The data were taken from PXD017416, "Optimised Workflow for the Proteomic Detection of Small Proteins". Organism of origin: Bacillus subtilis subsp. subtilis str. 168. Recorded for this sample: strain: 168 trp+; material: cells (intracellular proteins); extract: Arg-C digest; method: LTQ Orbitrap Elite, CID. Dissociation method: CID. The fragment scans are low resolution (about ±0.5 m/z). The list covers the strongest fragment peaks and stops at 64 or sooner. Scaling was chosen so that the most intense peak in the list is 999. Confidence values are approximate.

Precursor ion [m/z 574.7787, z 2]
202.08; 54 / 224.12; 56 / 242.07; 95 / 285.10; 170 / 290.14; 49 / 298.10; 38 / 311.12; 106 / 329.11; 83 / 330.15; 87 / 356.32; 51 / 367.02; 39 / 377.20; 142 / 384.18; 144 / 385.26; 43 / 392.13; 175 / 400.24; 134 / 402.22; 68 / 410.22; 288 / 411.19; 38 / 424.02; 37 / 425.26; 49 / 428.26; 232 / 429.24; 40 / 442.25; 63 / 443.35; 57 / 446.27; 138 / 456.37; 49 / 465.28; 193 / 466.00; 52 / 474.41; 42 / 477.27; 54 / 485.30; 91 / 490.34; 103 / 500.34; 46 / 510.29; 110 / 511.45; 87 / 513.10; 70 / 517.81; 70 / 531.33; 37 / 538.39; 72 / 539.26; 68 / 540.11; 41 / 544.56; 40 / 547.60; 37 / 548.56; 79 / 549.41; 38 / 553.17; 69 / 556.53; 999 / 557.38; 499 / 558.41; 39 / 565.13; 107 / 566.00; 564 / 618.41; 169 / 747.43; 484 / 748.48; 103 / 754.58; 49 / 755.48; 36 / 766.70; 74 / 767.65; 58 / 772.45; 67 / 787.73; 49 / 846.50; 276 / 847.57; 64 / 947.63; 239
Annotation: 290.14 -> y2; 377.20 -> y3; 490.34 -> y4; 618.41 -> y5; 747.43 -> y6; 846.50 -> y7; 947.63 -> y8; 474.41 -> y8++; 517.81 -> y9++; 202.08 -> b2; 402.22 -> b4; 531.33 -> b5; 772.45 -> b7; 465.28 -> y8-H2O++; 285.10 -> b3-H2O; 384.18 -> b4-H2O; 566.00 -> prec-H2O++; 748.48 -> y6 isotope; 847.57 -> y7 isotope
Putative peptide: NSTVEQLSDR
Match probability: 99%
Modifications: none
Chemical formula: C45H77N15O20
Calculated mass: 1147.5469 Da
Precursor mass error: -3.6 ppm
Explained intensity: 39%
Species: Bacillus subtilis